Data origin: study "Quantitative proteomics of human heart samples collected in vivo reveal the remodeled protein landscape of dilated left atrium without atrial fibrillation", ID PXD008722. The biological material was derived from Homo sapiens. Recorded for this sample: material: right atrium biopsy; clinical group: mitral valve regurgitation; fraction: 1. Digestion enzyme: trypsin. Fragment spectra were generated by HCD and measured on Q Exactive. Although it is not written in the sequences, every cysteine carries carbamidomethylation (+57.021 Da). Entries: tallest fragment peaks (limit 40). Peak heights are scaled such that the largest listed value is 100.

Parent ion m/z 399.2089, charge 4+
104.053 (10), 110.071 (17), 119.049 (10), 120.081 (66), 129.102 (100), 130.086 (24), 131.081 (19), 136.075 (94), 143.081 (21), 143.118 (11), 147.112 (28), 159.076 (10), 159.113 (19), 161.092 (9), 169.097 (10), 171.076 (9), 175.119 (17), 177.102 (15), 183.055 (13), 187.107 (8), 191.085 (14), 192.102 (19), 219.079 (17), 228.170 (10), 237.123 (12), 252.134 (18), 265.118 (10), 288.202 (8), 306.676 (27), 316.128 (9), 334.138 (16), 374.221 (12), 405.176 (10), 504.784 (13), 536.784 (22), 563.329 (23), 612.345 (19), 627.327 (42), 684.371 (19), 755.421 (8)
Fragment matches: 147.112: y1; 627.327: y5; 755.421: y6; 536.784: y9++; 265.118: b2; 129.102: y1-H2O; 130.086: y1-NH3; 228.170: y2-H2O; 563.329: y5-CH4SO; 504.784: y9-CH4SO++; 334.138: b3-H2O; 405.176: b4-H2O; 237.123: a2; 104.053: immonium M; 110.071: immonium H; 136.075: immonium Y
Peptide call: YTSAVSMVKPHM[Oxidation]VK [0.90]
PTMs: oxidation on M12; Formula: C70H116N18O20S2; Calculated monoisotopic mass: 1592.8055 Da; Bond coverage: 5 of 13; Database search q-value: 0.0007; Taxon: Homo sapiens; Order not shown by the fragments: Y1-T2, S3-V5, S6-V8, P10-V13